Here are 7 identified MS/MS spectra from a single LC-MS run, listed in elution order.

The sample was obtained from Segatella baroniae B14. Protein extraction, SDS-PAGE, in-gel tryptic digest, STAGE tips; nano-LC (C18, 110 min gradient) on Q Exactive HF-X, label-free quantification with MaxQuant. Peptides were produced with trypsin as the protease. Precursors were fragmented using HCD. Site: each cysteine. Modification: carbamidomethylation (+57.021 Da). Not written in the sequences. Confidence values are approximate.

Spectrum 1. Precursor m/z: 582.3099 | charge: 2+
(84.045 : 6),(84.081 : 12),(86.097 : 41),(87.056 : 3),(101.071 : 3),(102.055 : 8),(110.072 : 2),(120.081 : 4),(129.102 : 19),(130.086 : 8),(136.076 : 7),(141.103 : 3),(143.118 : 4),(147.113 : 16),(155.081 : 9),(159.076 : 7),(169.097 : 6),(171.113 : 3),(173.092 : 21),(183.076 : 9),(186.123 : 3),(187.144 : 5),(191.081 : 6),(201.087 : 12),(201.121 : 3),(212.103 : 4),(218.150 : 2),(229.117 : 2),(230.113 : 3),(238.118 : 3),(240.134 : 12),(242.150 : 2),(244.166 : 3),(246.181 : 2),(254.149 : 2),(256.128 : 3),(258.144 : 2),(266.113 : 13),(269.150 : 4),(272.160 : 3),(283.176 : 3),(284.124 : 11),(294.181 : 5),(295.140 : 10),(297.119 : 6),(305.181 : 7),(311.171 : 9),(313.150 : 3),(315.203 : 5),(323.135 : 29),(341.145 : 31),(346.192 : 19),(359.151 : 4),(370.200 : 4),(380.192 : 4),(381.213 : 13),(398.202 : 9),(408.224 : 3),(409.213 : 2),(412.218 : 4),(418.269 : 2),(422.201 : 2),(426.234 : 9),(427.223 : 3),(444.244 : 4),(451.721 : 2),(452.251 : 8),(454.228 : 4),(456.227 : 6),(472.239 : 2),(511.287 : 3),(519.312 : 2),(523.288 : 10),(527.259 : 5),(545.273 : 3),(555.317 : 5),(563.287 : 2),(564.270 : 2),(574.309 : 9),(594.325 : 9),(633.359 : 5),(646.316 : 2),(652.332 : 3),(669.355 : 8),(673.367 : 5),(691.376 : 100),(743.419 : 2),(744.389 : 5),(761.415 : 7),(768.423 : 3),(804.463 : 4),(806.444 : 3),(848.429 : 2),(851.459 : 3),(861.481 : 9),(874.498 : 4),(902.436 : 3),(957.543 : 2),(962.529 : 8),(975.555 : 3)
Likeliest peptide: EATGLPAAASFK via the M+1 peak, near certain
Theoretical neutral mass: 1161.6030 Da | Explained intensity: 63%
Interpreted peaks: imm. E-H2O 84.045, imm. K-NH3 84.081, imm. L/I 86.097, a1 102.055, imm. F 120.081, y1-H2O 129.102, y1-NH3 130.086, internal PA-CO 141.103, internal GL-CO 143.118, y1 147.113, internal TG 159.076, internal PA 169.097, internal GL 171.113, a2 173.092, b2-H2O 183.076, b2 201.087, internal ATG-H2O 212.103, internal ATG 230.113, internal PAA 240.134, internal TGL-H2O 254.149, internal TGL 272.160, b3-H2O 284.124, y2 294.181, internal PAAA 311.171, b4-H2O 341.145, y7 2+ 346.192, y3 381.213, internal PAAAS 398.202, a5 444.244, y4 452.251, b5-H2O 454.228, b5 472.239, y5 523.288, internal PAAASF 545.273, y6 594.325, y7-H2O 673.367, y7 691.376, y8 804.463, y9 861.481, y10 962.529

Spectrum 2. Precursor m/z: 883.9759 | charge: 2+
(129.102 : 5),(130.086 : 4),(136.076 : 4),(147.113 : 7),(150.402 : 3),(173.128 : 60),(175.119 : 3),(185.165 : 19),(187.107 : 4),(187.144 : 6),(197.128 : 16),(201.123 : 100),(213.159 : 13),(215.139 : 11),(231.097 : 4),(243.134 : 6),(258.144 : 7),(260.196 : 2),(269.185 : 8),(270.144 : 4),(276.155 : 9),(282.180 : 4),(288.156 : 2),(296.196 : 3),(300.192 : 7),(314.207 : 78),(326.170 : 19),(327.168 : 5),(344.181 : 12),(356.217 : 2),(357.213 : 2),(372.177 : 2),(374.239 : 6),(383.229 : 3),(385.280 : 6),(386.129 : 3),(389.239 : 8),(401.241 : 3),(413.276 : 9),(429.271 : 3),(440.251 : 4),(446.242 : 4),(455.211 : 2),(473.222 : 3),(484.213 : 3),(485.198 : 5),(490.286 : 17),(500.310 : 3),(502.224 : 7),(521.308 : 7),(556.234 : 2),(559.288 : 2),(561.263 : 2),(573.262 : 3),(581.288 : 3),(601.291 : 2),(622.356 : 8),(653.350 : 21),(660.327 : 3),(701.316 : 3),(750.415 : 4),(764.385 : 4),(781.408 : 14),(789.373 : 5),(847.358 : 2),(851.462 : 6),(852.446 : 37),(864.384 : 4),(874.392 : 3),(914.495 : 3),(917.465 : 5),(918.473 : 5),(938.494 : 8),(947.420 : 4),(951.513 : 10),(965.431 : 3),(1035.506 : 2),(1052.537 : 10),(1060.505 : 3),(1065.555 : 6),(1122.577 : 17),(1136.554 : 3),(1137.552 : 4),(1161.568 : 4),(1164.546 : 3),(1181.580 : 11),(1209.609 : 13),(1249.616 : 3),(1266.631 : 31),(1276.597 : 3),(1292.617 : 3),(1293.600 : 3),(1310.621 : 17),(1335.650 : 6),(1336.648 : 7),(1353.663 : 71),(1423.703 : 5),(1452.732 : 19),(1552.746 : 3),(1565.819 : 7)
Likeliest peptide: TVLVSGSGNVAQYTIEK via the M+1 peak, near certain
Theoretical neutral mass: 1764.9258 Da | Explained intensity: 75%
Interpreted peaks: y1-H2O 129.102, y1-NH3 130.086, imm. Y 136.076, y1 147.113, a2 173.128, internal VL-CO 185.165, internal VS 187.107, internal TI-CO 187.144, internal TI-H2O 197.128, b2 201.123, internal VL 213.159, internal TI 215.139, internal IE 243.134, y2-H2O 258.144, y2 276.155, internal LVS-H2O 282.180, b3-H2O 296.196, internal LVS 300.192, b3 314.207, internal TIE-H2O 326.170, internal TIE 344.181, internal LVSG 357.213, a4 385.280, y3 389.239, b4 413.276, y4 490.286, b5 500.310, y5 653.350, y6-NH3 764.385, y6 781.408, y7 852.446, b10 914.495, y8 951.513, y9 1065.555, y10 1122.577, y11 1209.609, y12 1266.631, y13-H2O 1335.650, y13-NH3 1336.648, y13 1353.663, y14 1452.732, y15 1565.819

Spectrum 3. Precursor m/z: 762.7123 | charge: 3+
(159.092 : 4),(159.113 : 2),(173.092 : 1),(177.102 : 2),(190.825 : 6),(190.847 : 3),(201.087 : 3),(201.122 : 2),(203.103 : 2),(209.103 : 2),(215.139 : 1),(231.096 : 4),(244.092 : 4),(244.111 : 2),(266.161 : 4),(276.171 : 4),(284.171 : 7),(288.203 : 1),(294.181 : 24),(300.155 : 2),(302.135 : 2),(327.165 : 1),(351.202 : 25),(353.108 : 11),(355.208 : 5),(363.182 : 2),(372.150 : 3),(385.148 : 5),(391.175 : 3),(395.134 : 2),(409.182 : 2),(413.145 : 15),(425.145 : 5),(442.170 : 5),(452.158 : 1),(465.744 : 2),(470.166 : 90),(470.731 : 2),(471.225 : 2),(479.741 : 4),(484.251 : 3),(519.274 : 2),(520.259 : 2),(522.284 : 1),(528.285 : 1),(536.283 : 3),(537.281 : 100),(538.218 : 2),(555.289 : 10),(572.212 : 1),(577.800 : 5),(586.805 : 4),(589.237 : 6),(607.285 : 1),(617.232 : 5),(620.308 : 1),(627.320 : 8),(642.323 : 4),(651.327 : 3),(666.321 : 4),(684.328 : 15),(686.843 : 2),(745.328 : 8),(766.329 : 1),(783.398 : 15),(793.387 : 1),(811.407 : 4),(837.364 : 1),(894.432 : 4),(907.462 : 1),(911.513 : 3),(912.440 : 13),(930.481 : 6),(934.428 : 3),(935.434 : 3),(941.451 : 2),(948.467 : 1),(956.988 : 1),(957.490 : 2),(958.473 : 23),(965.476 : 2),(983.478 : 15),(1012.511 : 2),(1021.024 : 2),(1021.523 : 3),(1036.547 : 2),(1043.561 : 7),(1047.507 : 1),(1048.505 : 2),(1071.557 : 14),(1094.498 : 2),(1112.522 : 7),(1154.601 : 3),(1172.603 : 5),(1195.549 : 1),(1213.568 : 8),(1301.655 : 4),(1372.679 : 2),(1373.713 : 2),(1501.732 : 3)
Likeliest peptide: DQQVRPSFITEAEVEAEAHK via the M+2 peak, near certain
Theoretical neutral mass: 2283.1131 Da | Explained intensity: 57%
Interpreted peaks: internal EA-CO 173.092, internal EA 201.087, internal TE-CO 203.103, internal AH 209.103, internal IT 215.139, internal TE 231.096, b2 244.092, y2-H2O 266.161, y2 284.171, internal AEV 300.155, internal TEA 302.135, y3 355.208, b3 372.150, internal AEAH 409.182, b8-H2O 2+ 470.731, b4 471.225, b8 2+ 479.741, y4 484.251, b9 2+ 536.283, y5-H2O 537.281, y5 555.289, b10-H2O 2+ 577.800, b10 2+ 586.805, y11 2+ 607.285, b5 627.320, b11-H2O 2+ 642.323, b11 2+ 651.327, y6-H2O 666.321, y6 684.328, b12 2+ 686.843, y7 783.398, b7-H2O 793.387, b7 811.407, y8-H2O 894.432, y16 2+ 907.462, y8 912.440, a8 930.481, b8-NH3 941.451, y17-NH3 2+ 948.467, y17 2+ 956.988, y17 2+ isotope 957.490, b8 958.473, y9 983.478, y18-NH3 2+ 1012.511, y18 2+ 1021.024, y18 2+ isotope 1021.523, a9 1043.561, b9 1071.557, y10 1112.522, b10-H2O 1154.601, b10 1172.603, y11-H2O 1195.549, y11 1213.568, b11 1301.655, b12 1372.679, b13 1501.732

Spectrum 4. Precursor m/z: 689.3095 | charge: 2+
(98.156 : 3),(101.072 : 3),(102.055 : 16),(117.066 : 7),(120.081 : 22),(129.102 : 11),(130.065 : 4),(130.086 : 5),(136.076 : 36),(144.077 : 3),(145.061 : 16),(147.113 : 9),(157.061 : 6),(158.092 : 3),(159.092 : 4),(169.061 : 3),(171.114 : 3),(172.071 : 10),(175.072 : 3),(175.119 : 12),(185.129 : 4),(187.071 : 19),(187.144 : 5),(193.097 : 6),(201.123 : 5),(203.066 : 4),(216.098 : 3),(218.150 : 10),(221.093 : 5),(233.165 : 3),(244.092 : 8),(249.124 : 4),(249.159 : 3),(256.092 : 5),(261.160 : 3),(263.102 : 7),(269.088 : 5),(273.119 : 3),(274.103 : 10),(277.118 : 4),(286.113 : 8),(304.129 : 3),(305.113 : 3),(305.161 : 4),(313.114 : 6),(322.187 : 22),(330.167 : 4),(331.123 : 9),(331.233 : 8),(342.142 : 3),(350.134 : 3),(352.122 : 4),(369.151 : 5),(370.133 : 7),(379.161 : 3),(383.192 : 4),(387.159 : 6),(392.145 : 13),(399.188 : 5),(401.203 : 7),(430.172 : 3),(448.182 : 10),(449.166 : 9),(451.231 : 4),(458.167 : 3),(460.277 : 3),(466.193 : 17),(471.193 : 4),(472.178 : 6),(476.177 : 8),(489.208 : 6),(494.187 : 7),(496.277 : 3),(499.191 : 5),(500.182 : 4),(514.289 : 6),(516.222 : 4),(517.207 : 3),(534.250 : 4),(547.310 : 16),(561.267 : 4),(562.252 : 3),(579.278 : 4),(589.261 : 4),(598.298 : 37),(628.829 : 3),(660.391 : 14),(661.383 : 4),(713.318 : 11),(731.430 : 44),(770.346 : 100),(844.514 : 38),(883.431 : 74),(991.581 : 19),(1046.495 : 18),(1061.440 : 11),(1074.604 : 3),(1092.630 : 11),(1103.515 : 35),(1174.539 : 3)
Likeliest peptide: SGEGYLGDFEFR via the M+1 peak, near certain
Theoretical neutral mass: 1375.6044 Da | Explained intensity: 57%
Interpreted peaks: imm. E 102.055, a2 117.066, imm. F 120.081, imm. Y 136.076, b2 145.061, y1-NH3 158.092, internal GE-H2O 169.061, internal LG 171.114, y1 175.119, internal GE 187.071, internal GY-CO 193.097, internal GY 221.093, internal GEG 244.092, internal FE-CO 249.124, b3-H2O 256.092, internal DF 263.102, b3 274.103, internal FE 277.118, y2-NH3 305.161, b4-H2O 313.114, y2 322.187, b4 331.123, internal EGY 350.134, internal DFE 392.145, internal GDFE 449.166, y3 451.231, a5 466.193, b5-H2O 476.177, b5 494.187, b6-H2O 589.261, y4 598.298, y5 713.318, y6 770.346, y7 883.431, y8 1046.495, y9 1103.515

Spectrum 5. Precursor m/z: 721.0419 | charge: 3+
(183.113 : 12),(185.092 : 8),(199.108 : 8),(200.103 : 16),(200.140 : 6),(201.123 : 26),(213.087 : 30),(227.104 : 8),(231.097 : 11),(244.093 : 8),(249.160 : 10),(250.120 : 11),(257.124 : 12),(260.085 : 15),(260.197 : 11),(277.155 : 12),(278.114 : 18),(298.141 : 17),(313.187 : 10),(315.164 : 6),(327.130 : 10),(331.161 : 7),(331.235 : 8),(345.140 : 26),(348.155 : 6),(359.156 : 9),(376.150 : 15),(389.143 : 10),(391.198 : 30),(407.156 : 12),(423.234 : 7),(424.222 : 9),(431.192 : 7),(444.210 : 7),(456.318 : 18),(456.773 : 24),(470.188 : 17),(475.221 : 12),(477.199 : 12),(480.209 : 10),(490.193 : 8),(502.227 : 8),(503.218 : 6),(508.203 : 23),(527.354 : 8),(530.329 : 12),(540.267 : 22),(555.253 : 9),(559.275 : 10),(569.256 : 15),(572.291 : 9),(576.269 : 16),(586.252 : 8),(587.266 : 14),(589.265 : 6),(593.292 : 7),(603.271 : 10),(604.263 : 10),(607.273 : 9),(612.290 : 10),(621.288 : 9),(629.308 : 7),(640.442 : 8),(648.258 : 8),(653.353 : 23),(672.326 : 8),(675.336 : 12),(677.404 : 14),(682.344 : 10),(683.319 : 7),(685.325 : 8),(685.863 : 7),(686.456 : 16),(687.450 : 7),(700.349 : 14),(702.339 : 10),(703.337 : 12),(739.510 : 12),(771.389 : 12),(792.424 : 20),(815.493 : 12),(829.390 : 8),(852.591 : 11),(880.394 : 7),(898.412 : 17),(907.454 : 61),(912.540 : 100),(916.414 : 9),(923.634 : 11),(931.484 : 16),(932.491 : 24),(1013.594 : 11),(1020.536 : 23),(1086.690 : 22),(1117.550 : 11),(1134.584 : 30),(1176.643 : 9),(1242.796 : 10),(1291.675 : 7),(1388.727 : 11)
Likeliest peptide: EVSDGVIAPDYTPEALEILK via the M+2 peak, near certain
Theoretical neutral mass: 2158.1045 Da | Explained intensity: 31%
Interpreted peaks: a2 201.123, internal SDG 260.085, y2 260.197, b3-H2O 298.141, internal VSDG 359.156, internal PDY 376.150, y8 2+ 456.773, b5-H2O 470.188, internal PDYT 477.199, internal PEALE 540.267, a6 559.275, b6-H2O 569.256, b6 587.266, internal PEALEI 653.353, b7-H2O 682.344, y12-H2O 2+ 685.863, b7 700.349, b8 771.389, y7 815.493, y8 912.540, y9 1013.594, y10 1176.643, y11 1291.675, y12 1388.727

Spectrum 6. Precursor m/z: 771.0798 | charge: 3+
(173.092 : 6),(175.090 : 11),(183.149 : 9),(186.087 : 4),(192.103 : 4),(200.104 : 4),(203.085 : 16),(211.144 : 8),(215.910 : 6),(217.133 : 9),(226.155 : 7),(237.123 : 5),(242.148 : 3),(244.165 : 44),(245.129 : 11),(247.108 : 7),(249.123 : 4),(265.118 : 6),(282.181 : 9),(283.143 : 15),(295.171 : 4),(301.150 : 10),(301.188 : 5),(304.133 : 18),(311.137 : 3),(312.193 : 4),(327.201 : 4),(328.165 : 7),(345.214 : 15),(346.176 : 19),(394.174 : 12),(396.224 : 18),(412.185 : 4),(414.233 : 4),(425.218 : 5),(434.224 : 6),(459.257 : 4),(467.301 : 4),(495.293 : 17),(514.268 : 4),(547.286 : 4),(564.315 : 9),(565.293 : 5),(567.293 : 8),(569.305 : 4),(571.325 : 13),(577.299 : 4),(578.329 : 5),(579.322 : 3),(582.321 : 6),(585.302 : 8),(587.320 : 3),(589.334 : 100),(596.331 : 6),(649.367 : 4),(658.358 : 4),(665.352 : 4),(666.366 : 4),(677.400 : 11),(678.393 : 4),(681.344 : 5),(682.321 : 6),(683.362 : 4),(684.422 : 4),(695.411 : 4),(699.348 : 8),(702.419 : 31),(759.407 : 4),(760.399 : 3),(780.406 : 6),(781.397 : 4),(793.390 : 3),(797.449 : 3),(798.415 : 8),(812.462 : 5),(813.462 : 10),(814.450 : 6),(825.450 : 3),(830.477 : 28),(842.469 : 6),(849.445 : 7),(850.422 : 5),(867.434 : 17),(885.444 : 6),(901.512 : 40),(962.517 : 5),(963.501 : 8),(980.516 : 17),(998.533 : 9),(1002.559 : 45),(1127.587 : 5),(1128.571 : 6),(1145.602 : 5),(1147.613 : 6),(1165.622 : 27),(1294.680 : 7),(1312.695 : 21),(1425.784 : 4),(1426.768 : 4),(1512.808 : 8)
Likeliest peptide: MATPLANVSIFYTAQLPFTPK via the M+1 peak, near certain
Theoretical neutral mass: 2309.2130 Da | Explained intensity: 82%
Interpreted peaks: internal AT 173.092, a2 175.090, internal PL-CO 183.149, internal AN 186.087, internal AQ 200.104, b2 203.085, internal PL 211.144, internal PF-CO 217.133, y2-H2O 226.155, internal YT-CO 237.123, internal QL 242.148, y2 244.165, internal PF 245.129, internal YT-H2O 247.108, internal FT 249.123, internal YT 265.118, internal PLA 282.181, internal FY-CO 283.143, y5 2+ 295.171, internal NVS 301.150, b3 304.133, internal FY 311.137, internal TPL 312.193, y3-H2O 327.201, internal PFT-H2O 328.165, y3 345.214, internal PFT 346.176, internal FYT-H2O 394.174, internal PLAN 396.224, internal FYT 412.185, internal NVSI 414.233, internal LPFT 459.257, internal PLANV 495.293, b5 514.268, b6-H2O 567.293, y5-H2O 571.325, internal PLANVS 582.321, b6 585.302, y5 589.334, b7-H2O 681.344, b7-NH3 682.321, b7 699.348, y6 702.419, b8-H2O 780.406, b8-NH3 781.397, b8 798.415, y7-H2O 812.462, y7-H2O isotope 813.462, y7 830.477, b9-H2O 867.434, b9 885.444, y8 901.512, b10-H2O 980.516, b10 998.533, y9 1002.559, b11-H2O 1127.587, b11-NH3 1128.571, b11 1145.602, y10-H2O 1147.613, y10 1165.622, y11-H2O 1294.680, y11 1312.695, y12 1425.784, y13 1512.808

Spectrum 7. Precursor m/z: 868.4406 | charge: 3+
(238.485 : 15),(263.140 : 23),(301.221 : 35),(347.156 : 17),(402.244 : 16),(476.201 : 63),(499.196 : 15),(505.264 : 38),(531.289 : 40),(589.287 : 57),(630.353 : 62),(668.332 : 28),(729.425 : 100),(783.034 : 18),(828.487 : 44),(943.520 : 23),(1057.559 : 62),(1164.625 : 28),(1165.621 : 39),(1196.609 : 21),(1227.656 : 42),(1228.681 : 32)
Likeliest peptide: ASMPGMMDTILNLGLNDVVVEGVAR via the M+1 peak, very likely
Theoretical neutral mass: 2601.2965 Da | Explained intensity: 47%
Interpreted peaks: y4 402.244, y5 531.289, y6 630.353, y7 729.425, y8 828.487, y9 943.520, y10 1057.559, y12 1227.656